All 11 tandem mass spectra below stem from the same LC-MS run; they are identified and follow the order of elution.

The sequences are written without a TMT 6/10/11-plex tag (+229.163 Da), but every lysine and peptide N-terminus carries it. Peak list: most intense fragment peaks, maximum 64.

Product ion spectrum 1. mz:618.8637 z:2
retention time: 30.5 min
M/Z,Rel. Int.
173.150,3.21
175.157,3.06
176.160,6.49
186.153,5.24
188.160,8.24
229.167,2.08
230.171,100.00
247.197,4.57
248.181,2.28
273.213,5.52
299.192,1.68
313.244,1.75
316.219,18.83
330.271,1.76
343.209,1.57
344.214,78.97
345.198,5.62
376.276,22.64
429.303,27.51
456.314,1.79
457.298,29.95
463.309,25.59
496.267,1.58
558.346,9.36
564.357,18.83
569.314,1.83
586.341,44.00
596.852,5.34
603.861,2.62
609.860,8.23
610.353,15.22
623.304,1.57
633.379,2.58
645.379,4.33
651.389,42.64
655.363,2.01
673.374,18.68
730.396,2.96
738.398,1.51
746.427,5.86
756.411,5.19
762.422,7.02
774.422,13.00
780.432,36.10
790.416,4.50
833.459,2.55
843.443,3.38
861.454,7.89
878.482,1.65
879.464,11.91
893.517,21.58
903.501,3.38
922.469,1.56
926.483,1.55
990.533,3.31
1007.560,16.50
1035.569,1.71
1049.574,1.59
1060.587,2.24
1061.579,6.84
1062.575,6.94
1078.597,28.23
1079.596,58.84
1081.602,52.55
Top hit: NIESTSK - very high
Modified residues: only the fixed ones
Source protein: Transmembrane protein 11 homolog, mitochondrial (Pmi, Q8IQ56)
Measured neutral mass: 1235.713 Da
Peaks accounted for: 230.17 [intact tag], 316.22 [a1], 344.21 [b1], 376.28 [y1], 429.30 [a2], 457.30 [b2], 463.31 [y2], 558.35 [a3], 564.36 [y3], 569.31 [b3-NH3], 586.34 [b3], 609.86 [prec-H2O²⁺], 610.35 [prec-NH3²⁺], 633.38 [y4-H2O], 645.38 [a4], 651.39 [y4], 655.36 [b4-H2O], 673.37 [b4], 746.43 [a5], 756.41 [b5-H2O], 762.42 [y5-H2O], 774.42 [b5], 780.43 [y5], 833.46 [a6], 843.44 [b6-H2O], 861.45 [b6], 893.52 [y6]

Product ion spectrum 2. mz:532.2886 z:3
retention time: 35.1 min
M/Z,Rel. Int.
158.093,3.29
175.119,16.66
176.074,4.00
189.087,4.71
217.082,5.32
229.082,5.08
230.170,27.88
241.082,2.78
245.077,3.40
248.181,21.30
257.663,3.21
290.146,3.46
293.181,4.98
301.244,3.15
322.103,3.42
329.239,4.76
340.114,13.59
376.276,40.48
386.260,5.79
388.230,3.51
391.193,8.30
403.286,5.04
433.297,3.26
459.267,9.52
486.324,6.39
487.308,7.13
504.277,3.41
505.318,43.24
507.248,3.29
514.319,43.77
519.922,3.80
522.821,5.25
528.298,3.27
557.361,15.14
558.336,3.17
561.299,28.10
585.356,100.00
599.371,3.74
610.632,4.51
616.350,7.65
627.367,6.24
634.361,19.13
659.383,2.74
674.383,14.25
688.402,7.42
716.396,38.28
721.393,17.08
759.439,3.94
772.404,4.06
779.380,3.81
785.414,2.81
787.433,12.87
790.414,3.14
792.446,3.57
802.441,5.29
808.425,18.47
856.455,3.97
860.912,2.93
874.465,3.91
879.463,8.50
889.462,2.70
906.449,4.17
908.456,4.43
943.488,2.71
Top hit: VGQAMASSEEK - very high
Modified residues: only the fixed ones
Measured neutral mass: 1593.844 Da
Peaks accounted for: 189.09 [SE-CO internal], 217.08 [SE internal], 230.17 [intact tag], 301.24 [a1], 329.24 [b1], 376.28 [y1], 386.26 [b2], 486.32 [a3], 487.31 [y2-H2O], 505.32 [y2], 514.32 [b3], 557.36 [a4], 585.36 [b4], 616.35 [y3-H2O], 634.36 [y3], 688.40 [a5], 716.40 [b5], 721.39 [y4], 759.44 [a6], 787.43 [b6], 790.41 [y5-H2O], 808.43 [y5], 856.46 [b7-H2O], 874.47 [b7], 879.46 [y6], 943.49 [b8-H2O]

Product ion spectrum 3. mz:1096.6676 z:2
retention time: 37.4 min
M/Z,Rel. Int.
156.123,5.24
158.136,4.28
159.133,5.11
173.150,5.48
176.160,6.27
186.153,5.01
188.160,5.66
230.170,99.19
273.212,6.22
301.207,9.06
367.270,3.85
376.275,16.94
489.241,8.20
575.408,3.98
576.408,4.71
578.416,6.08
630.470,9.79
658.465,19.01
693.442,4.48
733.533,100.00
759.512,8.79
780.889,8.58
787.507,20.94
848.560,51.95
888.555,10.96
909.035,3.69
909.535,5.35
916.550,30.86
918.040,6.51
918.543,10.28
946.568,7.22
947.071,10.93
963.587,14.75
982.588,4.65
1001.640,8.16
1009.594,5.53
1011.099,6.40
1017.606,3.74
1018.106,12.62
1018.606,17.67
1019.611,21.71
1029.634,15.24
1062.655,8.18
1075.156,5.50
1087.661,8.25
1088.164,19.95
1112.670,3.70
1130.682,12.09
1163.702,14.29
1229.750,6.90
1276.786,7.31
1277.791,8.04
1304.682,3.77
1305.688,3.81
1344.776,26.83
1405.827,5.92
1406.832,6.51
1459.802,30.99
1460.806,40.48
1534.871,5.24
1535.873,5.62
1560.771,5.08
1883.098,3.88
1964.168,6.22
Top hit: AKEEITVDDKK - very high
Modified residues: only the fixed ones
Measured neutral mass: 2191.321 Da
Peaks accounted for: 230.17 [intact tag], 273.21 [a1], 301.21 [b1], 376.28 [y1], 630.47 [a2], 658.47 [b2], 733.53 [y2], 759.51 [a3], 787.51 [b3], 848.56 [y3], 888.56 [a4], 909.04 [b10²⁺], 909.54 [b10²⁺ 13C], 916.55 [b4], 946.57 [y10²⁺], 947.07 [y10²⁺ 13C], 963.59 [y4], 1001.64 [a5], 1029.63 [b5], 1062.66 [y5], 1087.66 [prec-H2O²⁺], 1088.16 [prec-NH3²⁺], 1112.67 [b6-H2O], 1130.68 [b6], 1163.70 [y6], 1229.75 [b7], 1276.79 [y7], 1277.79 [y7 13C], 1344.78 [b8], 1405.83 [y8], 1406.83 [y8 13C], 1459.80 [b9], 1460.81 [b9 13C], 1534.87 [y9], 1535.87 [y9 13C]

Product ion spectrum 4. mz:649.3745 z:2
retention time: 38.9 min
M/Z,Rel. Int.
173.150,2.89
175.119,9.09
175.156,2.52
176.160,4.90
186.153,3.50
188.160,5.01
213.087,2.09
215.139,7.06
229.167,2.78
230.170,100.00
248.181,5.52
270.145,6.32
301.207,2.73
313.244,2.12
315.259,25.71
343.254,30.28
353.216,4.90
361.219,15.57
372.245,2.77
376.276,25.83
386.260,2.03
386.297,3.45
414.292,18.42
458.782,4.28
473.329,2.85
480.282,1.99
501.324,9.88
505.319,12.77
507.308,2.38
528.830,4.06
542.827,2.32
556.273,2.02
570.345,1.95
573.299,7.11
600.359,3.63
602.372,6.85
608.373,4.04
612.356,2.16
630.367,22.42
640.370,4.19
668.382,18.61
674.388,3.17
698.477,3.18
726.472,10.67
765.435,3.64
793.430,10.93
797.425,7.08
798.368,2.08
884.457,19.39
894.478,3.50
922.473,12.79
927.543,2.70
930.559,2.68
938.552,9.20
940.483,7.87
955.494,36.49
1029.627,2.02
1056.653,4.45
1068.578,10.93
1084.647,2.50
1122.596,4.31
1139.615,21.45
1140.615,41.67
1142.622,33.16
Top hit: IASEYEK - very high
Modified residues: only the fixed ones
Source protein: Rho-associated protein kinase (Rok, Q9U779)
Measured neutral mass: 1296.734 Da
Peaks accounted for: 230.17 [intact tag], 315.26 [a1], 343.25 [b1], 376.28 [y1], 386.30 [a2], 414.29 [b2], 473.33 [a3], 501.32 [b3], 505.32 [y2], 602.37 [a4], 612.36 [b4-H2O], 630.37 [b4], 640.37 [prec-H2O²⁺], 668.38 [y3], 765.44 [a5], 793.43 [b5], 797.43 [y4], 884.46 [y5], 894.48 [a6], 922.47 [b6], 955.49 [y6]

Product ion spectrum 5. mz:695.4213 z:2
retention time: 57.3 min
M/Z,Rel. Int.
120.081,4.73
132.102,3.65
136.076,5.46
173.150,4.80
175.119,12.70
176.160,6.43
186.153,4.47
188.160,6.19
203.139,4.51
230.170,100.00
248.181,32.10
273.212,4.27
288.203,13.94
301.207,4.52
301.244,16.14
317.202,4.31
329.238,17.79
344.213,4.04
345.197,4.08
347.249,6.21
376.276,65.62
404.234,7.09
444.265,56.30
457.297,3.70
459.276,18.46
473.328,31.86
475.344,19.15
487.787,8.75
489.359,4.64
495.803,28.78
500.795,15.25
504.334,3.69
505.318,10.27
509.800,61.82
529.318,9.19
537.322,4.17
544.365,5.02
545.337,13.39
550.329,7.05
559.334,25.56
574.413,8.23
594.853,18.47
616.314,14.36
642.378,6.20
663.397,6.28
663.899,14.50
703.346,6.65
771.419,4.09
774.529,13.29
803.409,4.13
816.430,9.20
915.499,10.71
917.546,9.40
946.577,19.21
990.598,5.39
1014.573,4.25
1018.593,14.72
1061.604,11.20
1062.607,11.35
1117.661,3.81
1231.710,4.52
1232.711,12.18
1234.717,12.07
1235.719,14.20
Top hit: VDGDSLVVK - very high
Modified residues: only the fixed ones
Source protein: Phenylalanine--tRNA ligase beta subunit (beta-PheRS, Q9VCA5)
Measured neutral mass: 1388.828 Da
Peaks accounted for: 230.17 [intact tag], 301.24 [a1], 329.24 [b1], 376.28 [y1], 444.27 [b2], 475.34 [y2], 574.41 [y3], 616.31 [b4], 703.35 [b5], 774.53 [y5], 816.43 [b6], 915.50 [b7], 946.58 [y7], 1014.57 [b8], 1061.60 [y8], 1062.61 [y8 13C]

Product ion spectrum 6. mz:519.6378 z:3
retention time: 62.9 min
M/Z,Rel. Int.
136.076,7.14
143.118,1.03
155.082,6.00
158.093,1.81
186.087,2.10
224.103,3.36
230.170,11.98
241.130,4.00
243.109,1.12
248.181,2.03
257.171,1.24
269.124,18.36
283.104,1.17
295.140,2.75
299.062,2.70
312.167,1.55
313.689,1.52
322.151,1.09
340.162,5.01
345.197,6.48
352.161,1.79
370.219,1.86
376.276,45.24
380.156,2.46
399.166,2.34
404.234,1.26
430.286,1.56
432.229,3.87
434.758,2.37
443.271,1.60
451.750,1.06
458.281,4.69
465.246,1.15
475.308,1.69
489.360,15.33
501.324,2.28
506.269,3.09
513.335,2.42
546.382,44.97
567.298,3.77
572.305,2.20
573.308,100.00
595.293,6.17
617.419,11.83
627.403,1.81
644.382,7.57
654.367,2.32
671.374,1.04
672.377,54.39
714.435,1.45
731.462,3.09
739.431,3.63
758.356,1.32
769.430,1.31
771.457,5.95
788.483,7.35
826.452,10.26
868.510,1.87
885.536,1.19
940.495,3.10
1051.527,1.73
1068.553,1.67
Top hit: DLDVPGNAGLK - very high
Modified residues: only the fixed ones
Source protein: carboxylesterase (alpha-Est1, Q9VIC3)
Measured neutral mass: 1555.892 Da
Peaks accounted for: 155.08 [PG internal], 158.09 [NA-CO internal], 186.09 [NA internal], 230.17 [intact tag], 243.11 [GNA internal], 269.12 [PGN internal], 340.16 [PGNA internal], 345.20 [b1], 376.28 [y1], 430.29 [a2], 434.76 [y7-NH3²⁺], 443.27 [y7²⁺], 458.28 [b2], 489.36 [y2], 546.38 [y3], 573.31 [b3], 617.42 [y4], 644.38 [a4], 654.37 [b4-H2O], 672.38 [b4], 714.44 [y5-NH3], 731.46 [y5], 769.43 [b5], 771.46 [y6-NH3], 788.48 [y6], 826.45 [b6], 868.51 [y7-NH3], 885.54 [y7], 940.50 [b7], 1051.53 [b9-NH3], 1068.55 [b9]

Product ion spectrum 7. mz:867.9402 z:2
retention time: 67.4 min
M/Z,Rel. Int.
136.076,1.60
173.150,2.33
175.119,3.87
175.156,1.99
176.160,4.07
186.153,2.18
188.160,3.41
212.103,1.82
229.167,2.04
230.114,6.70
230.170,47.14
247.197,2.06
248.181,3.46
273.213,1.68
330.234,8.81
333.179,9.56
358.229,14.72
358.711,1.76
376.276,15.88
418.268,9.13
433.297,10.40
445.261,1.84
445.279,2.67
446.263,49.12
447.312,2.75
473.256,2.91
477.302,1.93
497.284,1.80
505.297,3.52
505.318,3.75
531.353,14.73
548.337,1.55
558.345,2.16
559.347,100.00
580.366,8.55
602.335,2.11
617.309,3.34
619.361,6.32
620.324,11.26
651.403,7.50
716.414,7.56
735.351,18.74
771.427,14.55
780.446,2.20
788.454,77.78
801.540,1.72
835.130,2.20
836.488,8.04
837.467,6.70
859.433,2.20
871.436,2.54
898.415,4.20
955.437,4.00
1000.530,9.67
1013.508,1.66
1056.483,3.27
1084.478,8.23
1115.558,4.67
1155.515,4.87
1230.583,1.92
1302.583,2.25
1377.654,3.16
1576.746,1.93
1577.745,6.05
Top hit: QFDDYGEAFGK - very high
Modified residues: only the fixed ones
Source protein: ATP-dependent RNA helicase Ddx1 (Ddx1, Q9VNV3)
Measured neutral mass: 1733.866 Da
Peaks accounted for: 136.08 [imm(Y)], 230.17 [intact tag], 330.23 [a1], 358.23 [b1], 376.28 [y1], 433.30 [y2], 477.30 [a2], 505.30 [b2], 580.37 [y3], 620.32 [b3], 651.40 [y4], 735.35 [b4], 780.45 [y5], 837.47 [y6], 859.43 [prec-NH3²⁺], 898.42 [b5], 955.44 [b6], 1000.53 [y7], 1056.48 [a7], 1084.48 [b7], 1115.56 [y8], 1155.52 [b8], 1230.58 [y9], 1302.58 [b9], 1377.65 [y10]

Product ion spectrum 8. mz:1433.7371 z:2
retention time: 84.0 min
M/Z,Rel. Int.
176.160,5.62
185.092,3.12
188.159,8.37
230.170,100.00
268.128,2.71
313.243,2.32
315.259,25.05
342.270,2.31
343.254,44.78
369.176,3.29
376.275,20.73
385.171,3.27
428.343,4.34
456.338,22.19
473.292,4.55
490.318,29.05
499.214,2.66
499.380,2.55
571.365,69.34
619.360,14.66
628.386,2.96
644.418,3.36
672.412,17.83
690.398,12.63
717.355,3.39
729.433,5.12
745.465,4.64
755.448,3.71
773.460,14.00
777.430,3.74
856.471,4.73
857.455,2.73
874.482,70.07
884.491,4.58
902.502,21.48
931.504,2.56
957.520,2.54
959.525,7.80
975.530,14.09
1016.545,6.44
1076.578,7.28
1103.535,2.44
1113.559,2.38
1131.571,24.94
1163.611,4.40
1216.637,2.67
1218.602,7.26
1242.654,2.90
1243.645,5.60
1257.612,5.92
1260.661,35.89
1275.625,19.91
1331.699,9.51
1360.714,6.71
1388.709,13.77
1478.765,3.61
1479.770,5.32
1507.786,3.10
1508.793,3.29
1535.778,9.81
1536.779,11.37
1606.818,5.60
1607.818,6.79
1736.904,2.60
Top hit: IIDTTEGGDSGIFAPSTTPSAENK - very high
Modified residues: only the fixed ones
Source protein: Protein ref(2)P (ref(2)P, P14199)
Measured neutral mass: 2865.460 Da
Peaks accounted for: 185.09 [PS internal], 230.17 [intact tag], 315.26 [a1], 343.25 [b1], 376.28 [y1], 385.17 [PSAE internal], 428.34 [a2], 456.34 [b2], 473.29 [y2-NH3], 490.32 [y2], 499.21 [PSAEN internal], 571.37 [b3], 619.36 [y3], 644.42 [a4], 672.41 [b4], 690.40 [y4], 745.47 [a5], 755.45 [b5-H2O], 773.46 [b5], 777.43 [y5], 856.47 [y6-H2O], 857.46 [y6-NH3], 874.48 [y6], 884.49 [b6-H2O], 902.50 [b6], 957.52 [y7-H2O], 959.53 [b7], 975.53 [y7], 1016.55 [b8], 1076.58 [y8], 1113.56 [b9-H2O], 1131.57 [b9], 1163.61 [y9], 1218.60 [b10], 1242.65 [y10-H2O], 1243.65 [y10-NH3], 1257.61 [b11-H2O], 1260.66 [y10], 1275.63 [b11], 1331.70 [y11], 1360.71 [a12], 1388.71 [b12], 1478.77 [y12], 1479.77 [y12 13C], 1507.79 [a13], 1508.79 [a13 13C], 1535.78 [b13], 1536.78 [b13 13C], 1606.82 [b14], 1607.82 [b14 13C]

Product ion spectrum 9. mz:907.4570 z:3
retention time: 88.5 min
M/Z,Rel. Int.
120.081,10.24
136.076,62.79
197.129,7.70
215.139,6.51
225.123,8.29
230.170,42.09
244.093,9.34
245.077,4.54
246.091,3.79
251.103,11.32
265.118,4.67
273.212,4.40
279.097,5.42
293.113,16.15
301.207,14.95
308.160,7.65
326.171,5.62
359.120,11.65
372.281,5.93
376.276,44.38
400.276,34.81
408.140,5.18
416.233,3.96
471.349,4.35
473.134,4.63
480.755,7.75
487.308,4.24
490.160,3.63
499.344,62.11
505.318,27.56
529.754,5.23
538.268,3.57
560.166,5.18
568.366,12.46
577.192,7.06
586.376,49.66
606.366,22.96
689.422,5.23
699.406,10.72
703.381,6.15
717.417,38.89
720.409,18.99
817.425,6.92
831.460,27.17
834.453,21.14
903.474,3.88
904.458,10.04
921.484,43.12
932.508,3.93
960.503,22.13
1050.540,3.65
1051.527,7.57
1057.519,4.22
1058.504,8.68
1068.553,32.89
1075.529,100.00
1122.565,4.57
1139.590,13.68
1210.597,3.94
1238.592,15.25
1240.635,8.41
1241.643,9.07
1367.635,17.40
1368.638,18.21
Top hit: AVVSMNEDYELTAFSNNTEK - very high
Modified residues: only the fixed ones
Source protein: Phosphatidylglycerophosphatase and protein-tyrosine phosphatase 1 (PTPMT1, Q86BN8)
Measured neutral mass: 2719.349 Da
Peaks accounted for: 120.08 [imm(F)], 136.08 [imm(Y)], 197.13 [LT-H2O internal], 215.14 [LT internal], 230.17 [intact tag], 244.09 [NE internal], 245.08 [ED internal], 246.09 [MN internal], 251.10 [DY-CO internal], 265.12 [YE-CO internal], 273.21 [a1], 279.10 [DY internal], 293.11 [YE internal], 301.21 [b1], 359.12 [NED internal], 372.28 [a2], 376.28 [y1], 400.28 [b2], 408.14 [EDY internal], 471.35 [a3], 487.31 [y2-H2O], 490.16 [MNED internal], 499.34 [b3], 505.32 [y2], 568.37 [b4-H2O], 586.38 [b4], 606.37 [y3], 689.42 [a5], 699.41 [b5-H2O], 703.38 [y4-NH3], 717.42 [b5], 720.41 [y4], 817.43 [y5-NH3], 831.46 [b6], 834.45 [y5], 903.47 [y6-H2O], 904.46 [y6-NH3], 921.48 [y6], 932.51 [a7], 960.50 [b7], 1050.54 [y7-H2O], 1051.53 [y7-NH3], 1057.52 [b8-H2O], 1058.50 [b8-NH3], 1068.55 [y7], 1075.53 [b8], 1122.57 [y8-NH3], 1139.59 [y8], 1210.60 [a9], 1238.59 [b9], 1240.64 [y9], 1241.64 [y9 13C], 1367.64 [b10], 1368.64 [b10 13C]

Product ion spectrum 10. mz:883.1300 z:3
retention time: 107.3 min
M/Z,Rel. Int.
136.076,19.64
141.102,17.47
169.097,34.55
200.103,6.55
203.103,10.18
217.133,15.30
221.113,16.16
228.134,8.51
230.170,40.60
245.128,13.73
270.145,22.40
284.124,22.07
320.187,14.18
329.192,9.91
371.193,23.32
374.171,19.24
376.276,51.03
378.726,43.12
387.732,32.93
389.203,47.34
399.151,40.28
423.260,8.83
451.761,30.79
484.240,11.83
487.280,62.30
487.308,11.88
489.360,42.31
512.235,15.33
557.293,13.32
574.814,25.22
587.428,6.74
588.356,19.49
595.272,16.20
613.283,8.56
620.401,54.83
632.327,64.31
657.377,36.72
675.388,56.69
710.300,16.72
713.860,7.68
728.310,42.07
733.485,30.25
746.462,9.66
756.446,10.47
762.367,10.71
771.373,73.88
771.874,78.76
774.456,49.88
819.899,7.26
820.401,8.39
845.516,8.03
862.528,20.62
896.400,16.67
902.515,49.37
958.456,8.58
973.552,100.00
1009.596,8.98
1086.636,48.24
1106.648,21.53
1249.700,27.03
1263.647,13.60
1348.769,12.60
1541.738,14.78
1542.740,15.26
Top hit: KEETSDDYDPFEIMLK - very high
Modified residues: only the fixed ones
Source protein: Menin (Mnn1, Q9VM47)
Measured neutral mass: 2646.368 Da
Peaks accounted for: 136.08 [imm(Y)], 230.17 [intact tag], 374.17 [PFE internal], 376.28 [y1], 423.26 [b3²⁺], 489.36 [y2], 574.81 [b6²⁺], 587.43 [b1], 620.40 [y3], 632.33 [b7²⁺], 713.86 [b8²⁺], 733.49 [y4], 762.37 [b9-H2O²⁺], 771.37 [b9²⁺], 771.87 [b9²⁺ 13C], 819.90 [b10²⁺], 820.40 [b10²⁺ 13C], 845.52 [b3], 862.53 [y5], 1009.60 [y6], 1106.65 [y7], 1263.65 [b7], 1541.74 [b9], 1542.74 [b9 13C]

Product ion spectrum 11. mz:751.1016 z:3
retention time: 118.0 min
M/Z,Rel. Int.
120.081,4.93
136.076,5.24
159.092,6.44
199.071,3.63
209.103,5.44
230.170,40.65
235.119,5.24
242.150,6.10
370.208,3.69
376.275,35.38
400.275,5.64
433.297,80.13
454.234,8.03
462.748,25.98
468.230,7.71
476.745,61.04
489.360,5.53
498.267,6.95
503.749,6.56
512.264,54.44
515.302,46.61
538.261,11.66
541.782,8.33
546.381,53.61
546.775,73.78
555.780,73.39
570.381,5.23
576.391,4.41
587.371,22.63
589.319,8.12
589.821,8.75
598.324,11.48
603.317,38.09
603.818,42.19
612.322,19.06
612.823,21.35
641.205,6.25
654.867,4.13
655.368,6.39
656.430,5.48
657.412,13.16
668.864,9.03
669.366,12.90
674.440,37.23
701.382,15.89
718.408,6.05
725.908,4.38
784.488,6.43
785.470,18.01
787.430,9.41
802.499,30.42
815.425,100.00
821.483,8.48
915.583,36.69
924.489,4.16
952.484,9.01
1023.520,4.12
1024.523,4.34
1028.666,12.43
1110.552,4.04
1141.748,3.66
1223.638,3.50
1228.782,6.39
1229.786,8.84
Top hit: GLDWNHASLILQQLGK - very high
Modified residues: only the fixed ones
Measured neutral mass: 2250.283 Da
Peaks accounted for: 159.09 [imm(W)], 209.10 [HA internal], 230.17 [intact tag], 242.15 [LQ internal], 370.21 [LQQ internal], 376.28 [y1], 400.28 [b2], 433.30 [y2], 468.23 [b6-NH3²⁺], 476.75 [b6²⁺], 503.75 [b7-NH3²⁺], 512.26 [b7²⁺], 515.30 [b3], 546.38 [y3], 546.78 [b8-H2O²⁺], 555.78 [b8²⁺], 603.32 [b9-H2O²⁺], 603.82 [b9-H2O²⁺ 13C], 612.32 [b9²⁺], 612.82 [b9²⁺ 13C], 656.43 [y4-H2O], 657.41 [y4-NH3], 668.86 [b10²⁺], 669.37 [b10²⁺ 13C], 674.44 [y4], 701.38 [b4], 785.47 [y5-NH3], 787.43 [a5], 802.50 [y5], 815.43 [b5], 915.58 [y6], 924.49 [a6], 952.48 [b6], 1023.52 [b7], 1024.52 [b7 13C], 1028.67 [y7], 1110.55 [b8], 1141.75 [y8], 1223.64 [b9], 1228.78 [y9], 1229.79 [y9 13C]

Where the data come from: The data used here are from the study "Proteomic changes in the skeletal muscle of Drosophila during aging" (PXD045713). The sample comes from Drosophila melanogaster. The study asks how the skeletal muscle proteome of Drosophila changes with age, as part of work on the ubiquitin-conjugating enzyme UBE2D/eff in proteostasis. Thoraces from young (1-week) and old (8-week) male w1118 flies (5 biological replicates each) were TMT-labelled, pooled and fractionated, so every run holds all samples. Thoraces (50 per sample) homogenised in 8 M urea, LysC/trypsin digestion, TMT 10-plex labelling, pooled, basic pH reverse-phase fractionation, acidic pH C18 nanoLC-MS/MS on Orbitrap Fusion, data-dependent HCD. Protease for the digest: trypsin. Measured on Orbitrap Fusion (HCD).